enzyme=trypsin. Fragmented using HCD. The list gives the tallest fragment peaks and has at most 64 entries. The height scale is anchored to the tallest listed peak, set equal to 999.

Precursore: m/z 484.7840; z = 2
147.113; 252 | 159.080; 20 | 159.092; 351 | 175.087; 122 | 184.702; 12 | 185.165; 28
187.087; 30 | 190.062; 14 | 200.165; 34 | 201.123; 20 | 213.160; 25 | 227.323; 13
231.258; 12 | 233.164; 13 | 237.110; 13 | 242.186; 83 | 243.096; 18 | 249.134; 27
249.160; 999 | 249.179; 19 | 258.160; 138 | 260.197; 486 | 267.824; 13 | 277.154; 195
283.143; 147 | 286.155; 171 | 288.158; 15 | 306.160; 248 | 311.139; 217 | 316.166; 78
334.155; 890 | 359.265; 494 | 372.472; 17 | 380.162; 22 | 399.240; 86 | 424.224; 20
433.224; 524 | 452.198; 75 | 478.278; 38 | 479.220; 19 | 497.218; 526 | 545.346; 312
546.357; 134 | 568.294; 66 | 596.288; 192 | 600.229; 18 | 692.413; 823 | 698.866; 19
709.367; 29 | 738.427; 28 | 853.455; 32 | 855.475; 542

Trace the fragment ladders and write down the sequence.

At charge 2+, a precursor m/z of 484.7840 gives a neutral mass of 967.553 Da.

Reading from the C-terminal end, the y series starts at water plus a proton (19.018):
y1 147.113: +128.095 = K
y2 260.197: +113.084 = L/I
y3 359.265: +99.068 = V
y4 545.346: +186.081 = W
y5 692.413: +147.067 = F
y6 855.475: +163.062 = Y
How far from the last y ion to MH+? 113.09 = L/I

The b-ion series, read from the N-terminus, with a start of 1.007 (one proton):
b2 277.154: +276.147 = a gap that could be L/I + Y
b3 424.224: +147.070 = F
b5 709.367: +285.143 = a gap that could be E + R, or V + W
What remains between the final b ion and the whole peptide (MH+, less water)? 241.18 = a gap that could be K + L/I

Calculated mass 967.553 Da; matched peptide IYFWVLK. The masses do not tell L from I, so that choice is not read from the ladders.

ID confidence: 0.99
What each peak is: 147.113 -> y(1), 159.092 -> imm. W, 185.165 -> internal VL-28, 213.160 -> internal VL, 242.186 -> y(2)-18, 249.160 -> a(2), 258.160 -> internal WV-28, 260.197 -> y(2), 277.154 -> b(2), 283.143 -> internal YF-28, 286.155 -> internal WV, 306.160 -> internal FW-28, 311.139 -> internal YF, 334.155 -> internal FW, 359.265 -> y(3), 399.240 -> internal WVL, 424.224 -> b(3), 433.224 -> internal FWV, 497.218 -> internal YFW, 545.346 -> y(4), 596.288 -> internal YFWV, 692.413 -> y(5), 709.367 -> b(5), 855.475 -> y(6)